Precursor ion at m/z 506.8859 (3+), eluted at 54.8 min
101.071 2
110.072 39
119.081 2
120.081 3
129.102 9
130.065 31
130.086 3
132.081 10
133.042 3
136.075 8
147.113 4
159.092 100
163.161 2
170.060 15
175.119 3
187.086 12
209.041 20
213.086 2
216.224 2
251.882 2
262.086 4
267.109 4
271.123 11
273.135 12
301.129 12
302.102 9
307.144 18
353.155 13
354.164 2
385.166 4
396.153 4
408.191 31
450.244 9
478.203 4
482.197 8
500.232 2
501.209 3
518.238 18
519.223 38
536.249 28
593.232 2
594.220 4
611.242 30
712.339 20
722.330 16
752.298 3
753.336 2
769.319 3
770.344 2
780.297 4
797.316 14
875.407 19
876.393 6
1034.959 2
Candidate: TNHEEWWQTC[+57.0215]K
Estimated probability: 0.99
Competing matches: none
PTMs: carbamidomethylation on C10 | Explained intensity: 63% | Bond coverage: 8 of 10 | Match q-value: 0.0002 | Measured neutral mass: 1517.636 Da
Assignments:
imm Q 101.071
imm H 110.072
y1-18 129.102
y1-17 130.086
imm C(cam) 133.042
y1 147.113
imm W 159.092
int(TC[+57.0215]) 262.086
int(HE) 267.109
y2 307.144
b3 353.155
int(HEE) 396.153
y3 408.191
b4 482.197
parent-17(3+) 501.209
y4-18 518.238
y7(2+) 519.223
y4 536.249
b5-18 593.232
b5-17 594.220
b5 611.242
y5 722.330
b6-17 780.297
b6 797.316

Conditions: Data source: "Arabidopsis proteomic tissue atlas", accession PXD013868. The specimen is from Arabidopsis thaliana. Tissues homogenized, trypsin digested; full proteome fractionated by hydrophilic strong anion exchange (24 fractions), phosphopeptides IMAC-enriched and basic RP fractionated; native SEC (Superose 6, 80 fractions); DDA on Q Exactive HF. Experimental condition: strain: Columbia-0; genotype: wild type. The protease here was trypsin. Recorded with HCD fragmentation (instrument: Q Exactive HF).